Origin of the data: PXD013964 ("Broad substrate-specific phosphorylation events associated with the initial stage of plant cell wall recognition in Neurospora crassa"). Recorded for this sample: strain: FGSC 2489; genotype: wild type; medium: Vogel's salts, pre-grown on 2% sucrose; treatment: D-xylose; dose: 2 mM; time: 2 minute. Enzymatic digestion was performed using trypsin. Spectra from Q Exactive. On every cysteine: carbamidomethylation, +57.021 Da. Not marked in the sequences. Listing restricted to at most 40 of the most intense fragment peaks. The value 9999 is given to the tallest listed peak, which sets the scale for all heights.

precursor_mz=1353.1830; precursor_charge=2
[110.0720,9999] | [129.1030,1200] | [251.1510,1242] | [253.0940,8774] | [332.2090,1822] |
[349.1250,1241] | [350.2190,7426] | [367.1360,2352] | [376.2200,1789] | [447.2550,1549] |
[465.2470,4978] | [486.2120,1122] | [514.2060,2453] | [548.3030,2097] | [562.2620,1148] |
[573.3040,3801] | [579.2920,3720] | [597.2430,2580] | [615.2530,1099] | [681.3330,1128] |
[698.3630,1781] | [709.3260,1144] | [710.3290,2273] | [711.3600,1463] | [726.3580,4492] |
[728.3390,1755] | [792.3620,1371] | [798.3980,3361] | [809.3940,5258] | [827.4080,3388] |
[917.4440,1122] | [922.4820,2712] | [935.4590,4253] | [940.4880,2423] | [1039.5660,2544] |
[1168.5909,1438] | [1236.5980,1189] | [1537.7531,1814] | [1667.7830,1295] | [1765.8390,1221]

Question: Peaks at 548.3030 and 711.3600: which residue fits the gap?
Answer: For a gap of 163.0570, the match is tyrosine (Y), with residue mass 163.0633.

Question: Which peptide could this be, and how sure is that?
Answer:
* VIHDNFTIVEGLMTTVHSYTATQK, 99%

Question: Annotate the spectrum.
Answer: {"imm(H)": 110.0720, "y1-18": 129.1030, "internal-IH": 251.1510, "internal-HD": 253.0940, "b3-18": 332.2090, "b3": 350.2190, "internal-HDN": 367.1360, "y3": 376.2200, "y4": 447.2550, "b4": 465.2470, "internal-HDNF": 514.2060, "y5": 548.3030, "b5-17": 562.2620, "b5": 579.2920, "a6": 698.3630, "b6-17": 709.3260, "y6": 711.3600, "b6": 726.3580, "y7": 798.3980, "b7-18": 809.3940, "b7": 827.4080, "y8-18": 917.4440, "b8-18": 922.4820, "y8": 935.4590, "b8": 940.4880, "b9": 1039.5660, "b10": 1168.5909, "y14": 1537.7531}

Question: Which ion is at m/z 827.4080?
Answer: The ion observed at m/z 827.4080 is b7. It represents the first 7 residues (VIHDNFT), charge 1+.

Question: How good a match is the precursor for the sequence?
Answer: The calculated m/z comes out at 1353.1838, for an error of -0.6 ppm.

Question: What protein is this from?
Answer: Glyceraldehyde-3-phosphate dehydrogenase (gpd-1, P54118), residues 162 to 185.

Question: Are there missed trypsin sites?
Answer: No.